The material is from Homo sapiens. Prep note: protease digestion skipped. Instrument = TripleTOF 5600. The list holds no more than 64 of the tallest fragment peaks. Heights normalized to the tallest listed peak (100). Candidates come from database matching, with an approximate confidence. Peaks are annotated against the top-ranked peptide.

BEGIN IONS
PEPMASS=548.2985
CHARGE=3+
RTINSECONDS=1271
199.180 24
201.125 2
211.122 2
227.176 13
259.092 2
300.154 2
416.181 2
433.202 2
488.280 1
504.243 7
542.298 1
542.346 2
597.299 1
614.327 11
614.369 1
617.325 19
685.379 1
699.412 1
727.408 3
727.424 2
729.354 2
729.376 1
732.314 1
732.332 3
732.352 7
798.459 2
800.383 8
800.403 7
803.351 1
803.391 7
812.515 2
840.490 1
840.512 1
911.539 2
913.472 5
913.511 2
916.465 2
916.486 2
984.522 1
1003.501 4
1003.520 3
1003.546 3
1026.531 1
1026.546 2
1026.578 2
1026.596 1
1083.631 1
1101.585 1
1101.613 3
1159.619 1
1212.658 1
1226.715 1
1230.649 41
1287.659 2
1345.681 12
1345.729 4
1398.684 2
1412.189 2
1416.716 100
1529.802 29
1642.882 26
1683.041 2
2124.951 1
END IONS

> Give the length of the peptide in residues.
It contains 15 residues.

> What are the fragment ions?
1416.716 y13
1230.649 y11
1529.802 y14
1642.882 p
199.180 a2
617.325 y5
227.176 b2
1345.681 y12
732.352 y6
504.243 y4
803.391 y7
1003.501 y9
727.408 b7
416.181 y3-NH3
259.092 y2-H2O
1026.546 b10
300.154 internal LAD
1398.684 y13-H2O
916.465 y8
911.539 b9
433.202 y3
201.125 internal SL
699.412 a7
542.298 p-H2O+++
1159.619 y10
840.490 b8

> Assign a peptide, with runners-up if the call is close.
* LLADARSLADIAREE	99%

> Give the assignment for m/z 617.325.
mz=617.325; ion=y5; description=the last 5 residues (IAREE), charge 1+